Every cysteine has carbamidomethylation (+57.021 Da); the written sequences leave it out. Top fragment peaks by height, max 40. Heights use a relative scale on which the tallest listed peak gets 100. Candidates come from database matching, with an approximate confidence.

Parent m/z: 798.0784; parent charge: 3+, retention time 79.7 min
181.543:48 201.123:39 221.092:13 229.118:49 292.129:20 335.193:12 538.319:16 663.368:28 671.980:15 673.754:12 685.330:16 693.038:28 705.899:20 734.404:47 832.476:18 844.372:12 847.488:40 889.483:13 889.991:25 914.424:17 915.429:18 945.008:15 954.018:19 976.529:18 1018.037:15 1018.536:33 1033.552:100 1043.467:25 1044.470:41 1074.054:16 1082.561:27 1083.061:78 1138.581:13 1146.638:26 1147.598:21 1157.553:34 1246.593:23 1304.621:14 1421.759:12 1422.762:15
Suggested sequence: VEEEQDLKFQIGELANTLTSK
Confidence: almost certain
Modifications: none | Chemical formula: C104H170N26O38 | Precursor error: -1.5 ppm | Intensity explained: 53% | Bond coverage: 11 of 20 | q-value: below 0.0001 | Protein's organism: Homo sapiens | Order taken from the database: V1-E2, E4-Q5, D6-K8, F9-Q10, N16-L18, T19-K21
Annotation: {"201.123": "a2", "229.118": "b2", "335.193": "y3", "663.368": "y6", "734.404": "y7", "847.488": "y8", "889.483": "y16 2+", "889.991": "y16 2+ M+1", "945.008": "y17-NH3 2+", "976.529": "y9", "1018.037": "y18 2+", "1018.536": "y18 2+ M+1", "1033.552": "y10", "1074.054": "y19-NH3 2+", "1082.561": "y19 2+", "1146.638": "y11", "1246.593": "b10", "1421.759": "y13", "1422.762": "y13 M+1"}

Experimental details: The sample was prepared from Homo sapiens. Recorded for this sample: strain: JVM2; material: nuclear protein extract; genotype: BioID2-SOX11 fusion; treatment: doxycycline 0.1 ug/mL and biotin 50 uM; time: 24 h; extract: streptavidin pull-down of biotinylated proteins. The peptides come from proteins digested with trypsin. Run on Orbitrap Fusion Lumos, fragmented with HCD.